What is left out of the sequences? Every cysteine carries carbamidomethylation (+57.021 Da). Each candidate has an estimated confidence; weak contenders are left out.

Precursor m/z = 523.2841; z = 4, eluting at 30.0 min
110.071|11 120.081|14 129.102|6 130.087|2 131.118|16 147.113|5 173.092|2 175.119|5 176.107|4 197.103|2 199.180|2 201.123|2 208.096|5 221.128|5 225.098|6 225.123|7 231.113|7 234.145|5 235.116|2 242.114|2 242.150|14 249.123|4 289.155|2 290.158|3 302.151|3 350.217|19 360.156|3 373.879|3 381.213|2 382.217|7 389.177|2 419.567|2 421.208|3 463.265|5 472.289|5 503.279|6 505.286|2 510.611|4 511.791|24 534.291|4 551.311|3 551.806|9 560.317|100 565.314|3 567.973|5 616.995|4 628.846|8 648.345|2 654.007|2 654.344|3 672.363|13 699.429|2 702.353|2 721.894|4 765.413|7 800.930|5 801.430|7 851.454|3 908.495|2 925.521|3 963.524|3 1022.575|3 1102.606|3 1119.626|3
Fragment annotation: 560.317 -> y10 2+ | 511.791 -> y9 2+ | 350.217 -> y6 2+ | 120.081 -> Imm-F | 242.150 -> b2 | 672.363 -> y12 2+ | 110.071 -> Imm-H | 551.806 -> y10-NH3 2+ | 628.846 -> y11 2+ | 765.413 -> y14 2+ | 801.430 -> y15 2+ isotope | 225.123 -> b2-NH3 | 231.113 -> int. FT-H2O | 225.098 -> int. SH | 503.279 -> y9-NH3 2+ | 800.930 -> y15 2+ | 463.265 -> y8 2+ | 175.119 -> y1 | 472.289 -> y4 | 221.128 -> int. FT-CO | 567.973 -> y16 3+ | 721.894 -> y13 2+ | 534.291 -> y15 3+ | 616.995 -> y17 3+ | 510.611 -> y14 3+ | 249.123 -> int. FT | 851.454 -> y16 2+ | 373.879 -> y10 3+ | 1119.626 -> y10 | 421.208 -> int. PPPE | 925.521 -> y8 | 1022.575 -> y9 | 551.311 -> y10-H2O 2+ | 1102.606 -> y10-NH3 | 699.429 -> y6 | 648.345 -> int. PPPEAR | 419.567 -> y11 3+ | 173.092 -> int. TA | 197.103 -> int. SH-CO | 201.123 -> int. LS | 908.495 -> y8-NH3
Leading candidate: LQFTASVSHPPPEARPLSR - 99%
PTMs: none
Chemical formula: C93H148N28O27
Theoretical neutral mass: 2089.1069 Da
Precursor mass error: +0.2 ppm
Share of listed intensity explained: 80%
Bond coverage: 13 of 18
Observed mass: 2089.107 Da
Order not shown by the fragments: L1-Q2, P12-E13, A14-R15, P16-S18

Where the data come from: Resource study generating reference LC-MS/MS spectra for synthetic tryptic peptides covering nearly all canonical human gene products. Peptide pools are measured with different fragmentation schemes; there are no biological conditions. How were the ions fragmented? By HCD. The peptides are synthetic standards.